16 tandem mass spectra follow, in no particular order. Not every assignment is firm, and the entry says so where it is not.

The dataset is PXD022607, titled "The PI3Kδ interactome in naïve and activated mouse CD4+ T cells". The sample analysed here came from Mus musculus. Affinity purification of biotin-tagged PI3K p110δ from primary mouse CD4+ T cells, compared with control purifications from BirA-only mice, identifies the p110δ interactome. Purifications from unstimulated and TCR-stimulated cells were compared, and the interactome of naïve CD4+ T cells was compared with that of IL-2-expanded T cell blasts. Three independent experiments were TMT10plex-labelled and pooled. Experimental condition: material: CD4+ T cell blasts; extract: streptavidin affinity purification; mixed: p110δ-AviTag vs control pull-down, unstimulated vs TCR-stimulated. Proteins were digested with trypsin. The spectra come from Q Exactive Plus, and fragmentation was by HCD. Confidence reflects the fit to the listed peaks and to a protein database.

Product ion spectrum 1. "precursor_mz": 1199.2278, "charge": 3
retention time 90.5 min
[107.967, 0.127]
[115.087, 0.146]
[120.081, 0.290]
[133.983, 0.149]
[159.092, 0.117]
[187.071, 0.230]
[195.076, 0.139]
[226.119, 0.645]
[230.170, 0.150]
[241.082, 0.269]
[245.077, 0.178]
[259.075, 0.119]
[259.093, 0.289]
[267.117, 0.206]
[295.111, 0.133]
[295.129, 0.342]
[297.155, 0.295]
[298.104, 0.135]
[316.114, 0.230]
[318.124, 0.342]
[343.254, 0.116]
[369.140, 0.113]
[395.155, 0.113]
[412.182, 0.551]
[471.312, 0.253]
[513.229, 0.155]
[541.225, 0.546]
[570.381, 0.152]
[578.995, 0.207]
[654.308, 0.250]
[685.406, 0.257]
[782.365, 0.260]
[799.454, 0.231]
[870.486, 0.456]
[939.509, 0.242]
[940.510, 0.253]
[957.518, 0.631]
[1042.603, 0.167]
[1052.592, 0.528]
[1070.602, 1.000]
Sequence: (tmt)-LQVDNASLPQADEIQVIEEADEEEEQM(ox)FE as its M+2 isotope 85%
Mods: a TMT 6/10/11-plex tag on the N-terminus and oxidation on M27; Formula: C149[13C]4H238N35[15N]O61S; Backbone bonds with an ion: 9 of 28; Protein match: cGMP-inhibited 3',5'-cyclic phosphodiesterase 3B (Pde3b, Q61409); Location: 1072-1100; Species: Mus musculus
Fragment assignments:
F immonium	120.081
int AD	187.071
int PQ	226.119
intact tag	230.170
int EE-H2O	241.082
int DE	245.077
int EE	259.093
int M(ox)F-CO	267.117
int M(ox)F	295.111
y2	295.129
int PQA	297.155
int ADE-H2O	298.104
int ADE	316.114
b1	343.254
int PQAD	412.182
b2	471.312
int PQADE	541.225
b3	570.381
int PQADEI	654.308
b4	685.406
b5	799.454
b6	870.486
b7-H2O	939.509
b7-H2O isotope	940.510
b7	957.518
a8	1042.603
b8-H2O	1052.592
b8	1070.602

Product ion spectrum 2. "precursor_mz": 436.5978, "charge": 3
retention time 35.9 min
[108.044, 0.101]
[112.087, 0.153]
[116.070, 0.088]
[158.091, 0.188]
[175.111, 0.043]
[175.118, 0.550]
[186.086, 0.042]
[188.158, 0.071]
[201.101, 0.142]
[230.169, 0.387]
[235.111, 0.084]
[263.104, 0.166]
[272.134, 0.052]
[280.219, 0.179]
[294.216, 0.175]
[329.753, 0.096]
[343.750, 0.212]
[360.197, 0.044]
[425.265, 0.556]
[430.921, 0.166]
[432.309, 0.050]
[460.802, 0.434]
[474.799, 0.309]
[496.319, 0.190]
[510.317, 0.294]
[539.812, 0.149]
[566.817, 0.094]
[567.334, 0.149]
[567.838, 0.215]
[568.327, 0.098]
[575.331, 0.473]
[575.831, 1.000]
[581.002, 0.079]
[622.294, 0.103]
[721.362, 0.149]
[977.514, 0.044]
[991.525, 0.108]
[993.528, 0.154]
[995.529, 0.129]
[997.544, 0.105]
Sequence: (tmt)-K(tmt)VM(diox)VANR 90%
Mods: a TMT 6/10/11-plex tag on the N-terminus, a TMT 6/10/11-plex tag on K1 and dioxidation on M3; Formula: C50[13C]8H104N14[15N]2O15S; Backbone bonds with an ion: 6 of 6
Fragment assignments:
R-NH3 immonium	112.087
y1-NH3	158.091
y1	175.118
intact tag	230.169
y2-NH3	272.134
b1++	294.216
b2++	343.750
y3	360.197
b3++	425.265
parent-NH3+++	430.921
b4++	474.799
b5++	510.317
b6++	567.334
y5	622.294
y6	721.362

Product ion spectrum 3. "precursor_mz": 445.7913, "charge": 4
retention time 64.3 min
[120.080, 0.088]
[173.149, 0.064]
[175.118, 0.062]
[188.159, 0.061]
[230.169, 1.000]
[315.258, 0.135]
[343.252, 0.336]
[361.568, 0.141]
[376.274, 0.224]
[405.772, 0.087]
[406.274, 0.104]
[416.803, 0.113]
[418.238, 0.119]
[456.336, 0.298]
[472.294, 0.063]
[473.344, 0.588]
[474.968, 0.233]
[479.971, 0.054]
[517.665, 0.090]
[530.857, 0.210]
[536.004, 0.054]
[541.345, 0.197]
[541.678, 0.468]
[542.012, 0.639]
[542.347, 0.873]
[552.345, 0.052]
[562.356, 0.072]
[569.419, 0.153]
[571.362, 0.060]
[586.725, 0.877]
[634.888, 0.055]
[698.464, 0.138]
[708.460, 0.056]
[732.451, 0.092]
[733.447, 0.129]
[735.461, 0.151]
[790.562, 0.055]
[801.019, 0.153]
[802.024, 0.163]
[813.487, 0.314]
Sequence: (tmt)-LLLEDLVK(tmt)K(tmt) + a sodium ion in place of a proton (+21.982 Da) (site open) 90%
Protein match: Acetyl-CoA carboxylase 1 (Acaca, Q5SWU9); Location: 2221-2229; Species: Mus musculus
Fragment assignments:
intact tag	230.169
a1	315.258
b1	343.252
y1	376.274
y3++	416.803
b2	456.336
y4++	473.344
y8+++	479.971
y5++	530.857
b3	569.419

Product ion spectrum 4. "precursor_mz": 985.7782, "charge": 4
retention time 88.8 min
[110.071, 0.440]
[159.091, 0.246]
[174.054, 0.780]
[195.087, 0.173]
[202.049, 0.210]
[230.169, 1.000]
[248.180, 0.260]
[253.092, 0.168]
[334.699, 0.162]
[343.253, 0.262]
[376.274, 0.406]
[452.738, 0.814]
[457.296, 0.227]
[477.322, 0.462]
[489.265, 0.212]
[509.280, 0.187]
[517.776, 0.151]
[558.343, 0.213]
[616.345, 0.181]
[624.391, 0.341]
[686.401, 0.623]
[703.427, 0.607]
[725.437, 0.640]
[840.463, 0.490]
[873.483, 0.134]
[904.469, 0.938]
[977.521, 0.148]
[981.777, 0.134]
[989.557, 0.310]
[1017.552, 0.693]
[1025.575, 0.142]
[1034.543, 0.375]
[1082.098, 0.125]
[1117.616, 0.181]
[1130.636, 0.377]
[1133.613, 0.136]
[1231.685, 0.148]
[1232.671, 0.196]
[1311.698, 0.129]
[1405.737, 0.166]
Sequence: (tmt)-INTQW(diox)LLTSGTTEANAWK(tmt)STLVGHDTFTK(tmt) 90%
Mods: a TMT 6/10/11-plex tag on the N-terminus, dioxidation on W5, a TMT 6/10/11-plex tag on K18 and a TMT 6/10/11-plex tag on K29; Formula: C168[13C]12H282N41[15N]3O54; Backbone bonds with an ion: 21 of 28; Protein match: Streptavidin (P22629); Location: 128-156; Species: Streptomyces avidinii
Fragment assignments:
H immonium	110.071
W immonium	159.091
int GH	195.087
intact tag	230.169
int HD	253.092
b1	343.253
y1	376.274
b2	457.296
y2	477.322
y6++	489.265
y7++	517.776
b3	558.343
y3	624.391
b4	686.401
y4	725.437
y5	840.463
b5	904.469
y6	977.521
y13++	989.557
b6	1017.552
y7	1034.543
y15++	1082.098
y16++	1117.616
b7	1130.636
y8	1133.613
b8	1231.685
y18++	1232.671
y20++	1311.698
y22++	1405.737

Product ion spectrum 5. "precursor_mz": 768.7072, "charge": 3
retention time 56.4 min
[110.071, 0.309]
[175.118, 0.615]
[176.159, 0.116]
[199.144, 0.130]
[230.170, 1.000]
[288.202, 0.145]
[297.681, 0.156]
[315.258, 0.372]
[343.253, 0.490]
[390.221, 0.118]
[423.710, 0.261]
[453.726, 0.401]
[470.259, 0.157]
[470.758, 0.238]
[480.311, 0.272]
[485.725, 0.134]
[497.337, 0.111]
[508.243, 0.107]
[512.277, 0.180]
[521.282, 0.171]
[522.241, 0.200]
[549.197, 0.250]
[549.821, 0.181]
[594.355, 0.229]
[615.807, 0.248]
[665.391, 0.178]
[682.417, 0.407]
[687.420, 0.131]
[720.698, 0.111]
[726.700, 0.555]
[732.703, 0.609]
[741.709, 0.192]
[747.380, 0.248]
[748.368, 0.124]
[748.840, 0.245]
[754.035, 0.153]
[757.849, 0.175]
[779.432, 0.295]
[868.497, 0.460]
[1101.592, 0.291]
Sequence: (tmt)-IHNANPELTDGQIQAM(ox)LR + a calcium ion in place of two protons (+37.947 Da) (site open) 40%
Fragment assignments:
H immonium	110.071
y1	175.118
intact tag	230.170
y2	288.202
b3++	297.681
a1	315.258
b1	343.253
b5++	390.221
b2	480.311
b7++	522.241
b3	594.355
b4	665.391
parent-CH4SO+++	747.380
b5	779.432
y8-CH4SO	868.497

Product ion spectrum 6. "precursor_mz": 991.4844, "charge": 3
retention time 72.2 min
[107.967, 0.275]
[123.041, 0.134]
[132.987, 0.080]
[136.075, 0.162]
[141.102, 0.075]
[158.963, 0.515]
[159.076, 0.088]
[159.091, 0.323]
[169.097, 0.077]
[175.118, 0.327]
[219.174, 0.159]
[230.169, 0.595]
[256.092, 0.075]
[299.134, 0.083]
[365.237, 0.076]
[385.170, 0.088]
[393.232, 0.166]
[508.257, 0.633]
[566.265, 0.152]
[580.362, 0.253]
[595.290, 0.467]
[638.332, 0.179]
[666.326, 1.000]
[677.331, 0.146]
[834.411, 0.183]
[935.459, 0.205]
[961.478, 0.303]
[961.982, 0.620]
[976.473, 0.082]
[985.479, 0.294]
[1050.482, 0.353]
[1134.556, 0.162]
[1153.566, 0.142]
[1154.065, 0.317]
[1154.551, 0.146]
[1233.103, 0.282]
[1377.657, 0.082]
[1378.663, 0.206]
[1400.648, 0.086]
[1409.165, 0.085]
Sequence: none found

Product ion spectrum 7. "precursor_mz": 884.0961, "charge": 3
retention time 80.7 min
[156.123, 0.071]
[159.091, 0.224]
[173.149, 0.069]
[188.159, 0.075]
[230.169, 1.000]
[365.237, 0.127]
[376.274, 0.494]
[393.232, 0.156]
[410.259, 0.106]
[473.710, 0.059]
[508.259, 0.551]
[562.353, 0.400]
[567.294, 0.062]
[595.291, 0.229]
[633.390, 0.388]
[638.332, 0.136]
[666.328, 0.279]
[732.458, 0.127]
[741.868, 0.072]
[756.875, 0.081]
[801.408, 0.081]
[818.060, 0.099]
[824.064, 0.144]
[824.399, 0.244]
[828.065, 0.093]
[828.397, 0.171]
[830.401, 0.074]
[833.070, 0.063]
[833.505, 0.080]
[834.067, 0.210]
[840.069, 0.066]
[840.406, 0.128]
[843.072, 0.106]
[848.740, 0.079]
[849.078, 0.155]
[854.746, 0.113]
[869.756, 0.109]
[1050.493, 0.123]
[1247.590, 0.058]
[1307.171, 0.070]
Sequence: (tmt)-YDSAPATDGSGTALGWTVAWK(tmt), carrying a calcium ion in place of two protons (+37.947 Da) at an undetermined site 40%
Fragment assignments:
W immonium	159.091
intact tag	230.169
a1	365.237
y1	376.274
b1	393.232
b2	508.259
y2	562.353
a3	567.294
b3	595.291
y3	633.390
a4	638.332
b4	666.328
y4	732.458
y5	833.505

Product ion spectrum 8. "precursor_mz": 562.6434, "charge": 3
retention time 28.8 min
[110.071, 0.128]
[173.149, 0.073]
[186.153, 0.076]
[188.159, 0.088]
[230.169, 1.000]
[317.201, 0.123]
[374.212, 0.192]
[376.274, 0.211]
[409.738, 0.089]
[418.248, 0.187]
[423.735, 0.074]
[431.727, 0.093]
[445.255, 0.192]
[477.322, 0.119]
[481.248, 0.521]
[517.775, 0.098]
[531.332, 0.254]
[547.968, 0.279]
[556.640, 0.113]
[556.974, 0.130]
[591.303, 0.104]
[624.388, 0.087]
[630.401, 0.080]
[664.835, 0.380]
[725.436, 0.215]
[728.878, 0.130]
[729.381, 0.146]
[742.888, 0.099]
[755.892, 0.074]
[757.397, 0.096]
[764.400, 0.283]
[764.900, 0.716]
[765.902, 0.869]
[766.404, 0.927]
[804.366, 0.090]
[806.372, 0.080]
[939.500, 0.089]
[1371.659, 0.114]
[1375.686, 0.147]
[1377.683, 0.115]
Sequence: (tmt)-STLVGHDTFTK(tmt) with a sodium ion in place of a proton (+21.982 Da); the site is not settled 90%
Protein match: Streptavidin (P22629); Location: 146-156; Species: Streptomyces avidinii
Fragment assignments:
H immonium	110.071
intact tag	230.169
b1	317.201
y1	376.274
b2	418.248
y5++	431.727
y2	477.322
b7++	481.248
b3	531.332
parent-H2O+++	556.640
parent-NH3+++	556.974
y3	624.388
b4	630.401
y4	725.436

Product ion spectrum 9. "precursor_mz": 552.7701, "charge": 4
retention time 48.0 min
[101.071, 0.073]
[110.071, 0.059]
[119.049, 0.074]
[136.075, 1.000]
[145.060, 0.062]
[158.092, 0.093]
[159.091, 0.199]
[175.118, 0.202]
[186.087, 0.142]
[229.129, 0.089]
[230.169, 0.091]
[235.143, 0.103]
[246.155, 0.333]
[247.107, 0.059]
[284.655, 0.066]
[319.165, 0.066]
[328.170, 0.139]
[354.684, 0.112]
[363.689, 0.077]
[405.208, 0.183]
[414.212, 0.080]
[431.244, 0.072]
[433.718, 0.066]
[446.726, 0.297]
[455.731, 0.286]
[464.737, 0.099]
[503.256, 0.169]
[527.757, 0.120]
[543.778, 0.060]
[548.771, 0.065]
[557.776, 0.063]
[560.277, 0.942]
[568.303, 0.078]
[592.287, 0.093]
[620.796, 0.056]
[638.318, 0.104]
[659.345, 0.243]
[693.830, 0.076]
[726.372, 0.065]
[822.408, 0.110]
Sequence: (tmt)-NAH(ox)SATTWSGQYVGGAEAR 40%
Fragment assignments:
Q immonium	101.071
H immonium	110.071
Y immonium	136.075
int SG	145.060
y1-NH3	158.092
W immonium	159.091
y1	175.118
int GQ	186.087
y2-NH3	229.129
intact tag	230.169
y2	246.155
b3++	284.655
b4-H2O++	319.165
b4++	328.170
b5-H2O++	354.684
b5++	363.689
b6-H2O++	405.208
b6++	414.212
b7-H2O++	455.731
b7++	464.737
y5	503.256
b8-H2O++	548.771
b8++	557.776
y6	560.277
b3	568.303
b9-H2O++	592.287
b10-H2O++	620.796
y7	659.345
b11++	693.830
b5	726.372
y8	822.408

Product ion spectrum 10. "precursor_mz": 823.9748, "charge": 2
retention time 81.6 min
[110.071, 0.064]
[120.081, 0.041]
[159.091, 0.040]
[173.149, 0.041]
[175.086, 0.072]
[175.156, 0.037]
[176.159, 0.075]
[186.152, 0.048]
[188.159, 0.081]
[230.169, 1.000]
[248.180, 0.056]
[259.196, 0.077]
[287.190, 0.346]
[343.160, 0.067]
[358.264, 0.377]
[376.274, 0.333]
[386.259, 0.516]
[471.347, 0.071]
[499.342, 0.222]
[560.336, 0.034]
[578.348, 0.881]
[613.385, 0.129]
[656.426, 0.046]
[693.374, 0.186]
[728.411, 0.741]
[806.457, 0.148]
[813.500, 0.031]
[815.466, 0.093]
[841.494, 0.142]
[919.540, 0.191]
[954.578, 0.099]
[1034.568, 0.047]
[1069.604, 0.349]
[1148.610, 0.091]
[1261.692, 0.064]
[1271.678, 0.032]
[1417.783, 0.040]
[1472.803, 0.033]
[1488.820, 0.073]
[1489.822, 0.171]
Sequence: (tmt)-GVINDILDW(ox)K(tmt) 90%
Mods: a TMT 6/10/11-plex tag on the N-terminus, oxidation on W9 and a TMT 6/10/11-plex tag on K10; Formula: C70[13C]8H125N15[15N]2O21; Backbone bonds with an ion: 9 of 9; Protein match: Acetyl-CoA carboxylase 1 (Acaca, Q5SWU9); Location: 2199-2208; Species: Mus musculus
Fragment assignments:
W immonium	159.091
intact tag	230.169
a1	259.196
b1	287.190
int IND	343.160
a2	358.264
y1	376.274
b2	386.259
a3	471.347
b3	499.342
y2-H2O	560.336
y2	578.348
b4	613.385
y3	693.374
b5	728.411
y4	806.457
a6	813.500
parent-NH3++	815.466
b6	841.494
y5	919.540
b7	954.578
y6	1034.568
b8	1069.604
y7	1148.610
y8	1261.692
b9	1271.678

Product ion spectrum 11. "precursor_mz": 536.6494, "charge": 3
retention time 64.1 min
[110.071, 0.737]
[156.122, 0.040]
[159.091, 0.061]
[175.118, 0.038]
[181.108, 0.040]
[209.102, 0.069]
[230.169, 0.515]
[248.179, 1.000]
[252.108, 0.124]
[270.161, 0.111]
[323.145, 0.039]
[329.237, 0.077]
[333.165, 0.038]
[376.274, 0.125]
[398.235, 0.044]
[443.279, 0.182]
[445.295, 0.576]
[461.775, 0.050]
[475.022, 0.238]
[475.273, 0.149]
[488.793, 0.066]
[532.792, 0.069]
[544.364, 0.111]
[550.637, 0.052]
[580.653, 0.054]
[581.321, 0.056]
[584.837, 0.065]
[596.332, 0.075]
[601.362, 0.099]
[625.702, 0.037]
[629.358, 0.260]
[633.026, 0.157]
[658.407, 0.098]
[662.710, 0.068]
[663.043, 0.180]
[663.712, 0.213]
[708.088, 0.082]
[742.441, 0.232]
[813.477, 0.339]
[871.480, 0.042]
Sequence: (tmt)-VNWLAHNVS(-h2o)K(tmt) 90%
Mods: a TMT 6/10/11-plex tag on the N-terminus, dehydration on S9 and a TMT 6/10/11-plex tag on K10; Formula: C69[13C]8H120N18[15N]2O17; Backbone bonds with an ion: 9 of 9
Fragment assignments:
H immonium	110.071
W immonium	159.091
int AH-CO	181.108
int AH	209.102
intact tag	230.169
int HN	252.108
int AHN	323.145
b1	329.237
y1	376.274
y5++	398.235
b2	443.279
y2	445.295
b7++	532.792
y3	544.364
a3	601.362
b3	629.358
y4	658.407
b4	742.441
b5	813.477

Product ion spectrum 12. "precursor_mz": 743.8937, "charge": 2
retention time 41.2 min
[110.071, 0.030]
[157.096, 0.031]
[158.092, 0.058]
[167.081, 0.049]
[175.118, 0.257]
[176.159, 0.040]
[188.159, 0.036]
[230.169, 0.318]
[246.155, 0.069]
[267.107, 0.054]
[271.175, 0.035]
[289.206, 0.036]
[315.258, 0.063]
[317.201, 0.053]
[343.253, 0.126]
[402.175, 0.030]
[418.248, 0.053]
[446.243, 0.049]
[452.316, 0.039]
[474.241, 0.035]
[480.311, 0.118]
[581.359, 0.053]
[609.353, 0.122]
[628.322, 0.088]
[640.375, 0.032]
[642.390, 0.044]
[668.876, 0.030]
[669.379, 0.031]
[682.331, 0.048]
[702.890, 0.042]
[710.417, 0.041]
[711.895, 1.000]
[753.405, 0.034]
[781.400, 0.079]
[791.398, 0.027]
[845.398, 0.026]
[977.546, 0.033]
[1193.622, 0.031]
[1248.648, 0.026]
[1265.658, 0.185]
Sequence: (tmt)-SEM(ox)H(ox)VPSVALR 40%
Fragment assignments:
H immonium	110.071
y1-NH3	158.092
y1	175.118
intact tag	230.169
y2-NH3	271.175
a1	289.206
b1	317.201
a2	418.248
b2	446.243
y6	642.390
b4-CH4SO	682.331
parent-CH4SO++	711.895
b5-CH4SO	781.400
b5	845.398
y9-CH4SO	977.546

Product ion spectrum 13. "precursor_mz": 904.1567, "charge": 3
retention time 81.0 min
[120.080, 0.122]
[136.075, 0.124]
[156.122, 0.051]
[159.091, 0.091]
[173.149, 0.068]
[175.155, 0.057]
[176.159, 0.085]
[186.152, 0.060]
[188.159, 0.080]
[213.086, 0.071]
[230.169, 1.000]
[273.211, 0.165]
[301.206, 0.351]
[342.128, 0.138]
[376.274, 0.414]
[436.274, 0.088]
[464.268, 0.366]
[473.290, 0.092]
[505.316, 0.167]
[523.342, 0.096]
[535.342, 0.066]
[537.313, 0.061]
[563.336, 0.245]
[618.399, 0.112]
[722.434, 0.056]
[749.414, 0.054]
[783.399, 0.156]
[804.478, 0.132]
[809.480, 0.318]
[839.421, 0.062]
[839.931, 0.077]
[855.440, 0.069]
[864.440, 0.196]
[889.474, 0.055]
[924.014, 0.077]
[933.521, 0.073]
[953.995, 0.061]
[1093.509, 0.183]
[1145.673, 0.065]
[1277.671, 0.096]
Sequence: (tmt)-AYVWDNN(deam)K(tmt)DLVEWLEK(tmt) 95%
Mods: a TMT 6/10/11-plex tag on the N-terminus, deamidation on N7, a TMT 6/10/11-plex tag on K8 and a TMT 6/10/11-plex tag on K16; Formula: C118[13C]12H195N24[15N]3O35; Backbone bonds with an ion: 12 of 15; Protein match: Acetyl-CoA carboxylase 1 (Acaca, Q5SWU9); Location: 2260-2275; Species: Mus musculus
Fragment assignments:
Y immonium	136.075
W immonium	159.091
intact tag	230.169
a1	273.211
b1	301.206
y1	376.274
a2	436.274
b2	464.268
int N(deam)K(tmt)	473.290
y2	505.316
a3	535.342
b3	563.336
y3	618.399
b4	749.414
b9++	783.399
y4	804.478
y9++	809.480
b5	864.440
b11++	889.474
y11++	924.014
y5	933.521
b12++	953.995
b7	1093.509
y7	1145.673

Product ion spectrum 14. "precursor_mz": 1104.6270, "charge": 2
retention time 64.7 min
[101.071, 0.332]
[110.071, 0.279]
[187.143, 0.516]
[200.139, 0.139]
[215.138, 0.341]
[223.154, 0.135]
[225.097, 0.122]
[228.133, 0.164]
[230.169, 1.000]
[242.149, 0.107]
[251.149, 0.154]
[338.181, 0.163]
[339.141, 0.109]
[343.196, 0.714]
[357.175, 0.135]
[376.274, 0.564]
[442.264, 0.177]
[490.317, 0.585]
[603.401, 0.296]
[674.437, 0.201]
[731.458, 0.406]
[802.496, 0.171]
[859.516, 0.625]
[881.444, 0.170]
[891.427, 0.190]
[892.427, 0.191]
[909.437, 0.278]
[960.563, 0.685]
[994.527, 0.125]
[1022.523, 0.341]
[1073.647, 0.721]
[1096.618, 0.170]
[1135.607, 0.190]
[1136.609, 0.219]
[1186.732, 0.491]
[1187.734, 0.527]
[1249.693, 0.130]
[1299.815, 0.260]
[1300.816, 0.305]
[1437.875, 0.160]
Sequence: TIQVENSHLILTGAGALNK(tmt) 99%
Mods: a TMT 6/10/11-plex tag on K19; Formula: C94[13C]4H167N26[15N]O30; Backbone bonds with an ion: 14 of 18; Protein match: Acetyl-CoA carboxylase 1 (Acaca, Q5SWU9); Location: 1837-1855; Species: Mus musculus
Fragment assignments:
Q immonium	101.071
H immonium	110.071
a2	187.143
int QV-CO	200.139
b2	215.138
int HL-CO	223.154
int SH	225.097
int QV	228.133
intact tag	230.169
int IQ	242.149
int HL	251.149
int SHL	338.181
int NSH	339.141
b3	343.196
int QVE	357.175
y1	376.274
b4	442.264
y2	490.317
y3	603.401
y4	674.437
y5	731.458
y6	802.496
y7	859.516
a8	881.444
b8-H2O	891.427
b8-H2O isotope	892.427
b8	909.437
y8	960.563
a9	994.527
b9	1022.523
y9	1073.647
b10	1135.607
b10 isotope	1136.609
y10	1186.732
y10 isotope	1187.734
y11	1299.815
y11 isotope	1300.816

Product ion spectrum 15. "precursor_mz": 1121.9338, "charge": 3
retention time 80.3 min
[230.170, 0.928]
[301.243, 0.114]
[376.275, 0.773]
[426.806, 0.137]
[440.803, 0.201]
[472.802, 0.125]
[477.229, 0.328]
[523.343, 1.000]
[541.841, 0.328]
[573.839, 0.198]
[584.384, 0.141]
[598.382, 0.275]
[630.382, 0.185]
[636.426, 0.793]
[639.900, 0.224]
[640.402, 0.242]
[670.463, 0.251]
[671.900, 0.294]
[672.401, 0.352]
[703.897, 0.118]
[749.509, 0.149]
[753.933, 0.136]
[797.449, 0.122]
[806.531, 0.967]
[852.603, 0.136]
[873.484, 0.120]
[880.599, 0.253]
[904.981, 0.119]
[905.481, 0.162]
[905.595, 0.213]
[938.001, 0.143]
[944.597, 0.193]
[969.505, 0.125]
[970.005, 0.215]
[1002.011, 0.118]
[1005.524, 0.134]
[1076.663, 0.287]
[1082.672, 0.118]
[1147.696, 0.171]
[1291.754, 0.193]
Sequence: (tmt)-M(ox)K(tmt)PLWIM(diox)YSSEEAGSAGNVGIIFK(tmt) 20% or (tmt)-M(ox)K(tmt)PLW(diox)IMYSSEEAGSAGNVGIIFK(tmt) 10% or (tmt)-MK(tmt)PLW(diox)IM(ox)YSSEEAGSAGNVGIIFK(tmt) 5%
Fragment assignments under the best match:
intact tag	230.170
y1	376.275
b4++	472.802
y2	523.343
y3	636.426
b2-CH4SO	670.463
b7++	703.897
y4	749.509
y5	806.531
b4-CH4SO	880.599
y6	905.595
b4	944.597
y8	1076.663
y9	1147.696
y11	1291.754

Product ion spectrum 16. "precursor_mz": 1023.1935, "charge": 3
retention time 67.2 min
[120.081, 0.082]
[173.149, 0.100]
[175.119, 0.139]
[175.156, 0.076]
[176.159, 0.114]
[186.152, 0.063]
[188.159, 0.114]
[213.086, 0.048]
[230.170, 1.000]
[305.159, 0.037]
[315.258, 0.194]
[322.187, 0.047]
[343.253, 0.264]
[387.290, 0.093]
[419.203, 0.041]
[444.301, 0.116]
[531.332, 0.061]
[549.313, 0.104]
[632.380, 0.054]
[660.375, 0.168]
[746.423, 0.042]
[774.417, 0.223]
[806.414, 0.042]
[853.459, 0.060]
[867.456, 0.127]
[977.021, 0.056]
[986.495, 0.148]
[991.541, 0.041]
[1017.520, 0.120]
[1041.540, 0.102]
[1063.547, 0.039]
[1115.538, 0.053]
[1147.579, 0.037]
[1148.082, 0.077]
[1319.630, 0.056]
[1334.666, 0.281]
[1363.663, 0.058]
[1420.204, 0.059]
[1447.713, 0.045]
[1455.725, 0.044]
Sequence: unassigned